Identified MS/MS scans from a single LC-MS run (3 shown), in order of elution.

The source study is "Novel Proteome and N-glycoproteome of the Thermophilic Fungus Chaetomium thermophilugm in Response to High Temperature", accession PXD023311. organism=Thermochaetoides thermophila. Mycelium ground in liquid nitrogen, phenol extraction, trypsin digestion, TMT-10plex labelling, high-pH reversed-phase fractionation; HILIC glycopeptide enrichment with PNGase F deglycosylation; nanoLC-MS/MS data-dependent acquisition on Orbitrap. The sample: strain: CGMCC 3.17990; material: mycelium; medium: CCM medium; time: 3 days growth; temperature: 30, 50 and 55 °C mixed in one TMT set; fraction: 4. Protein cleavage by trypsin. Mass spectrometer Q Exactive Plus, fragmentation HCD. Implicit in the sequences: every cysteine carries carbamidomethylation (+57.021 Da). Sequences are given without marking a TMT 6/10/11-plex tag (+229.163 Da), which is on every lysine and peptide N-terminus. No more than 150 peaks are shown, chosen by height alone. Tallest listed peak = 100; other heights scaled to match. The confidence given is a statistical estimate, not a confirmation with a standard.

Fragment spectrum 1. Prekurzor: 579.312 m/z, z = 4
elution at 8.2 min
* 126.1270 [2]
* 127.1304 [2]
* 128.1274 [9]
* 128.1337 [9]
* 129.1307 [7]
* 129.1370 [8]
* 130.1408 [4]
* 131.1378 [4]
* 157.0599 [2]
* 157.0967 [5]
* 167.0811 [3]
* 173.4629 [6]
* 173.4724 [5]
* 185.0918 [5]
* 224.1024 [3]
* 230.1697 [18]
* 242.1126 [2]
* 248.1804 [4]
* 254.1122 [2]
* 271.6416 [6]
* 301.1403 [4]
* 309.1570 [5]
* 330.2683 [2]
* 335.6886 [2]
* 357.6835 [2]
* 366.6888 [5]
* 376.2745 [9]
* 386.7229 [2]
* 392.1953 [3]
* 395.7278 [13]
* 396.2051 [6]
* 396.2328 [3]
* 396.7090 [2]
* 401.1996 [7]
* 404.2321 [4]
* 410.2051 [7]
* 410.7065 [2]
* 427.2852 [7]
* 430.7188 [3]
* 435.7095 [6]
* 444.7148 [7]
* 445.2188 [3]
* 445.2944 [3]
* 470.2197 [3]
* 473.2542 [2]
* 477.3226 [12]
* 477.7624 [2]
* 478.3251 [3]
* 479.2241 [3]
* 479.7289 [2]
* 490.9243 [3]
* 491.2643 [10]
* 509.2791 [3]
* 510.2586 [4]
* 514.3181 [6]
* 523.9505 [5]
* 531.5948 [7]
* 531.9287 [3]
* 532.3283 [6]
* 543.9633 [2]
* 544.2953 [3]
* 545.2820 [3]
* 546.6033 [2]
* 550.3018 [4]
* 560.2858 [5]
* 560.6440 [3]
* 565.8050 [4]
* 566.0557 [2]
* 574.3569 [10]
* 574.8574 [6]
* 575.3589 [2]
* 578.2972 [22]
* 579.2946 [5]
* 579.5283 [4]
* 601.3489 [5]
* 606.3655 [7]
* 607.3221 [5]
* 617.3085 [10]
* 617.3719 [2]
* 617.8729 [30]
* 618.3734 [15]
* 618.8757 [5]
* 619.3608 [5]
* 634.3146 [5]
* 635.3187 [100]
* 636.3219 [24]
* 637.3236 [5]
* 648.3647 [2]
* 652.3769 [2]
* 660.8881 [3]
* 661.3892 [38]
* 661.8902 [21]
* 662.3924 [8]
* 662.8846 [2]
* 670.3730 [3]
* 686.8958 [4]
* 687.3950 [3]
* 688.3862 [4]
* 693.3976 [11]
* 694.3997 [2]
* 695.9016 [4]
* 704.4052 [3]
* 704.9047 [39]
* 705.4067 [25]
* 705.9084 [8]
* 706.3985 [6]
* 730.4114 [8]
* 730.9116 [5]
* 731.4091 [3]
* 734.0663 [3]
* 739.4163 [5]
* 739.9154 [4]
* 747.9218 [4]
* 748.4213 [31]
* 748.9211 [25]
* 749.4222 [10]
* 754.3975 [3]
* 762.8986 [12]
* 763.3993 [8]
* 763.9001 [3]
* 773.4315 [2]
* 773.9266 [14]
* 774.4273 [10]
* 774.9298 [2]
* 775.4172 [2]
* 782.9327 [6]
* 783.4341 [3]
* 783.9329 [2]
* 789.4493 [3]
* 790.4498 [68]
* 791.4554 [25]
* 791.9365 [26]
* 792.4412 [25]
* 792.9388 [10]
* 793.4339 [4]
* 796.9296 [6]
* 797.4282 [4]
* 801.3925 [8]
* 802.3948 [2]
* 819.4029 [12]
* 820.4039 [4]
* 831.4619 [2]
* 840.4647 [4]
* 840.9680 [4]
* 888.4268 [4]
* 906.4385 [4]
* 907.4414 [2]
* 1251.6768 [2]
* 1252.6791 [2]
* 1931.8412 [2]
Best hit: SSSSGPSSSSSKPSETK - almost certain, 99%
Explained peaks:
ion	m/z
y1+	376.2745
y2+	477.3226
y3+	606.3655
y4+	693.3976
y5+	790.4498
y5++	395.7278
y6++	574.3569
y7++	617.8729
y8++	661.3892
y9++	704.9047
y10++	748.4213
y11++	791.9365
y12++	840.4647
y12+++	560.6440
b2+	404.2321
b3+	491.2643
b5+	635.3187
b7+	819.4029
b8+	906.4385
b12++	762.8986
y5-H2O++	386.7229
y8-H2O++	652.3769
y9-H2O++	695.9016
y10-H2O++	739.4163
y11-H2O++	782.9327
y12-H2O++	831.4619
b3-H2O+	473.2542
b4-H2O+	560.2858
b5-H2O+	617.3085
b7-H2O+	801.3925
b8-H2O+	888.4268
a5+	607.3221
internal PS-CO	157.0967
internal PS-H2O	167.0811
internal PS	185.0918
internal SGP-H2O	224.1024
internal SGP	242.1126
internal SK-H2O	427.2852
internal SK	445.2944
internal SSK-H2O	514.3181
internal SSK	532.3283
internal SSSK	619.3608
whole tag	230.1697
tag reporter	126.1270
tag reporter	127.1304
tag reporter	128.1274
tag reporter	128.1337
tag reporter	129.1307
tag reporter	129.1370
tag reporter	130.1408
tag reporter	131.1378
y5++ iso1	396.2328
y2+ iso1	478.3251
y6++ iso1	574.8574
y6++ iso2	575.3589
y7++ iso1	618.3734
y7++ iso2	618.8757
b5+ iso1	636.3219
b5+ iso2	637.3236
y8++ iso1	661.8902
y8++ iso2	662.3924
y4+ iso1	694.3997
y9++ iso1	705.4067
y9++ iso2	705.9084
y10-H2O++ iso1	739.9154
y10++ iso1	748.9211
y10++ iso2	749.4222
b12++ iso1	763.3993
b12++ iso2	763.9001
y11-H2O++ iso1	783.4341
y11-H2O++ iso2	783.9329
y5+ iso1	791.4554
y11++ iso1	792.4412
y11++ iso2	792.9388
y11++ iso3	793.4339
b7-H2O+ iso1	802.3948
b7+ iso1	820.4039
y12++ iso1	840.9680
b8+ iso1	907.4414

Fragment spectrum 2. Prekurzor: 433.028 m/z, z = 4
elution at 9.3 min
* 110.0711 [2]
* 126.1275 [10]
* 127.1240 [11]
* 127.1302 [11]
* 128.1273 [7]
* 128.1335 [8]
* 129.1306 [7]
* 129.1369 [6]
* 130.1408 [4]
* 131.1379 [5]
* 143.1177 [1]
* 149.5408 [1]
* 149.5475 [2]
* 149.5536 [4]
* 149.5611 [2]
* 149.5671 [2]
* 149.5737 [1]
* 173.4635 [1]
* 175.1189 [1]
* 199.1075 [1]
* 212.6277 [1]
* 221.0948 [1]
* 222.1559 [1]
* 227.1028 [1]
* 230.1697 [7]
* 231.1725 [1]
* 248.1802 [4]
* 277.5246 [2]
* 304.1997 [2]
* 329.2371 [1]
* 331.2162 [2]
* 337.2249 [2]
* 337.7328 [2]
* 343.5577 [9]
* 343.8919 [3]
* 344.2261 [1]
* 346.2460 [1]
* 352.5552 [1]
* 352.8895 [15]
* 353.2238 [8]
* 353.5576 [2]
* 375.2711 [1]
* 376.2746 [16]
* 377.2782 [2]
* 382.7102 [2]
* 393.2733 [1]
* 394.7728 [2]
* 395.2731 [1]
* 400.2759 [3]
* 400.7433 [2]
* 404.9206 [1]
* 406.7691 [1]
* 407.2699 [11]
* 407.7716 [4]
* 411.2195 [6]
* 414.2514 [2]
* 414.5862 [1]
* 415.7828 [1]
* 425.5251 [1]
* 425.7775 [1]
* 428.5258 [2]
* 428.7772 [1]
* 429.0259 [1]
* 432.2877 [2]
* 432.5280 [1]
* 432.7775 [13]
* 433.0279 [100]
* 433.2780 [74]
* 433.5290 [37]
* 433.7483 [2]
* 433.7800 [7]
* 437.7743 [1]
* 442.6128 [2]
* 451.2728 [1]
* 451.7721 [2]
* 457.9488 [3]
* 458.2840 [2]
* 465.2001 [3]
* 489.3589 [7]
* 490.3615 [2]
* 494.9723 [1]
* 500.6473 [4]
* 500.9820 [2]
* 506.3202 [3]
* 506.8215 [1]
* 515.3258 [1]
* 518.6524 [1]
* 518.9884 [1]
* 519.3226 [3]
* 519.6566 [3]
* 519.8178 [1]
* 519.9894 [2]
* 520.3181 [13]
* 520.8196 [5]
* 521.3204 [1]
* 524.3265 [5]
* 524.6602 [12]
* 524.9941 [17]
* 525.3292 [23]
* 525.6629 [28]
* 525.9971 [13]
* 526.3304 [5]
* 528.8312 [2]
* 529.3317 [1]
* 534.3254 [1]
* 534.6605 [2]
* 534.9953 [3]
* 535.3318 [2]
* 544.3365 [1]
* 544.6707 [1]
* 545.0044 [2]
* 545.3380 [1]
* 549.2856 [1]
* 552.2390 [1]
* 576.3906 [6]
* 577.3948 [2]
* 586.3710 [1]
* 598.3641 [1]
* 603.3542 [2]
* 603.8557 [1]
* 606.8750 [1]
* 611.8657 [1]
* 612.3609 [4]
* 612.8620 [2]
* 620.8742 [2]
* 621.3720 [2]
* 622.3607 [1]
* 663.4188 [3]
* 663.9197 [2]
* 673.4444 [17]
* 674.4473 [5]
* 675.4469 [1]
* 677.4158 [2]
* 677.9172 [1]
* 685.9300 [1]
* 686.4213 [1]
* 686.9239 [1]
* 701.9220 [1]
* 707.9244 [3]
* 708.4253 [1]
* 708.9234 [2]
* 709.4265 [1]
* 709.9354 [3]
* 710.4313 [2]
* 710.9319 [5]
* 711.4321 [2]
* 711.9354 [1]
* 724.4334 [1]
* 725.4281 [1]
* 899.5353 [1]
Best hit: SKRPEPSIK - almost certain, 99%
Explained peaks:
ion	m/z
y1+	376.2746
y2+	489.3589
y3+	576.3906
y4+	673.4444
y4++	337.2249
y6+	899.5353
y7+++	352.5552
b2++	337.7328
b3++	415.7828
b3+++	277.5246
b5++	528.8312
b5+++	352.8895
b7++	620.8742
b7+++	414.2514
b8++	677.4158
y7-H2O++	519.3226
b3-NH3++	407.2699
b5-NH3++	520.3181
b7-H2O++	611.8657
b7-NH3++	612.3609
p-H2O++++	428.5258
p++++	433.0279
whole tag	230.1697
tag reporter	126.1275
tag reporter	127.1240
tag reporter	127.1302
tag reporter	128.1273
tag reporter	128.1335
tag reporter	129.1306
tag reporter	129.1369
tag reporter	130.1408
tag reporter	131.1379
whole tag iso1	231.1725
b5+++ iso1	353.2238
b5+++ iso2	353.5576
y1+ iso1	377.2782
b3-NH3++ iso1	407.7716
b7+++ iso1	414.5862
p-H2O++++ iso1	428.7772
p-H2O++++ iso2	429.0259
p++++ iso1	433.2780
p++++ iso2	433.5290
p++++ iso3	433.7800
y2+ iso1	490.3615
b5-NH3++ iso1	520.8196
b5-NH3++ iso2	521.3204
b5++ iso1	529.3317
y3+ iso1	577.3948
b7-NH3++ iso1	612.8620
b7++ iso1	621.3720
y4+ iso1	674.4473
y4+ iso2	675.4469
b8++ iso1	677.9172

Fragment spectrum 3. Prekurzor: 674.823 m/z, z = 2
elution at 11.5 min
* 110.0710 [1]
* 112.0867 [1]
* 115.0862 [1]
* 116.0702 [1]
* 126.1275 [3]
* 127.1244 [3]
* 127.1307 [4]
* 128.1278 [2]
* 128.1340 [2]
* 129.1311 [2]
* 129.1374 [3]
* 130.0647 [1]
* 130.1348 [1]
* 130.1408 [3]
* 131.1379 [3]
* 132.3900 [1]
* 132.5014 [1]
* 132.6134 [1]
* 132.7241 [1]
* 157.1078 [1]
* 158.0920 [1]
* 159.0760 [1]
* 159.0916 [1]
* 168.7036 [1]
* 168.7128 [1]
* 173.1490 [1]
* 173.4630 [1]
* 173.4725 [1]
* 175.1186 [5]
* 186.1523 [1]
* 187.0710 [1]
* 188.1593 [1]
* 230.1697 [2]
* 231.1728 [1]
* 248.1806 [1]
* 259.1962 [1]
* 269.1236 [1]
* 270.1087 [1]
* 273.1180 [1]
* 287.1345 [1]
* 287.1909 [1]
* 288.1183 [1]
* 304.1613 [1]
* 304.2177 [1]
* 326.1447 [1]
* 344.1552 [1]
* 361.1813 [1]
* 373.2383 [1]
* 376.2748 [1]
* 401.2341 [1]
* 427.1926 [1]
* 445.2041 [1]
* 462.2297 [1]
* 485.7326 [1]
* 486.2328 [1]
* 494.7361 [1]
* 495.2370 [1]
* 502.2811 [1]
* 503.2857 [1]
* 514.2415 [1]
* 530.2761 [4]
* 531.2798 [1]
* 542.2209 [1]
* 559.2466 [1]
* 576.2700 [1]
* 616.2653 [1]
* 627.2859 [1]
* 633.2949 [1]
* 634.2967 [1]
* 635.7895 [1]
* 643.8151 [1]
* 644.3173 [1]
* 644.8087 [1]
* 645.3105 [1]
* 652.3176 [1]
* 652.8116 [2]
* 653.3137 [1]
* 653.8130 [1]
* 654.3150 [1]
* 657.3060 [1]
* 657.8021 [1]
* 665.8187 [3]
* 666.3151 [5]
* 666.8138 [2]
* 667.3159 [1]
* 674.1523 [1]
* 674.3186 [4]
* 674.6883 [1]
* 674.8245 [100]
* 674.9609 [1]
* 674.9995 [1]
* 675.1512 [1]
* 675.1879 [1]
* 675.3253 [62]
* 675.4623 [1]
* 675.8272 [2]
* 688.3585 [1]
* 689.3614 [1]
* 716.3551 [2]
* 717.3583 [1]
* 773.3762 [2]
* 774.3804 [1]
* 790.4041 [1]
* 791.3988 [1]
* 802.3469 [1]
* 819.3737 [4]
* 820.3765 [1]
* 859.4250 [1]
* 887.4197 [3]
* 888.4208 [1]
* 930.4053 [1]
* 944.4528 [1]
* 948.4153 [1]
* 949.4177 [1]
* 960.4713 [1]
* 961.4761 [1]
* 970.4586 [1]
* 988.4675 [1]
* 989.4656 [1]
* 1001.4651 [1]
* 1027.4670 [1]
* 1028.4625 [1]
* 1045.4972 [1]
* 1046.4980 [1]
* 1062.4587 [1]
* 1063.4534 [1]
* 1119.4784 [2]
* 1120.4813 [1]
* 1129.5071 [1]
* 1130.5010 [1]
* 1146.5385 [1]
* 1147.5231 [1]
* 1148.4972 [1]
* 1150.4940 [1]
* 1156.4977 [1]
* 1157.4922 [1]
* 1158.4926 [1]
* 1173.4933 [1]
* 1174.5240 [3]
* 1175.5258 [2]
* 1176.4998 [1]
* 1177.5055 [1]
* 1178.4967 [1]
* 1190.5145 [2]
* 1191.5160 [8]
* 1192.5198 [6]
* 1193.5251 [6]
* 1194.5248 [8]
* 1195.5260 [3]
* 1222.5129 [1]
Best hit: GNEWGNTGER - almost certain, 99%
Explained peaks:
ion	m/z
y1+	175.1186
y2+	304.1613
y3+	361.1813
y4+	462.2297
y5+	576.2700
y6+	633.2949
y7+	819.3737
y8+	948.4153
y9+	1062.4587
b1+	287.1909
b2+	401.2341
b3+	530.2761
b4+	716.3551
b5+	773.3762
b6+	887.4197
b7+	988.4675
b8+	1045.4972
b9+	1174.5240
y1-H2O+	157.1078
y1-NH3+	158.0920
y2-NH3+	287.1345
y3-NH3+	344.1552
y4-NH3+	445.2041
y5-NH3+	559.2466
y6-NH3+	616.2653
y7-NH3+	802.3469
y8-H2O+	930.4053
b7-H2O+	970.4586
b8-NH3+	1028.4625
a1+	259.1962
a2+	373.2383
a3+	502.2811
a4+	688.3585
a6+	859.4250
a7+	960.4713
a9+	1146.5385
p-H2O++	665.8187
p-NH3++	666.3151
p++	674.8245
internal TG	159.0760
internal GE	187.0710
internal TGE-H2O	270.1087
internal GNT	273.1180
internal TGE	288.1183
imm(R-NH3)	112.0867
imm(W)	159.0916
whole tag	230.1697
tag reporter	126.1275
tag reporter	127.1244
tag reporter	127.1307
tag reporter	128.1278
tag reporter	128.1340
tag reporter	129.1311
tag reporter	129.1374
tag reporter	130.1348
tag reporter	130.1408
tag reporter	131.1379
whole tag iso1	231.1728
a3+ iso1	503.2857
b3+ iso1	531.2798
y6+ iso1	634.2967
p-NH3++ iso1	666.8138
p-NH3++ iso2	667.3159
a4+ iso1	689.3614
b4+ iso1	717.3583
b5+ iso1	774.3804
y7+ iso1	820.3765
b6+ iso1	888.4208
y8+ iso1	949.4177
a7+ iso1	961.4761
b7+ iso1	989.4656
b8+ iso1	1046.4980
y9+ iso1	1063.4534
b9+ iso1	1175.5258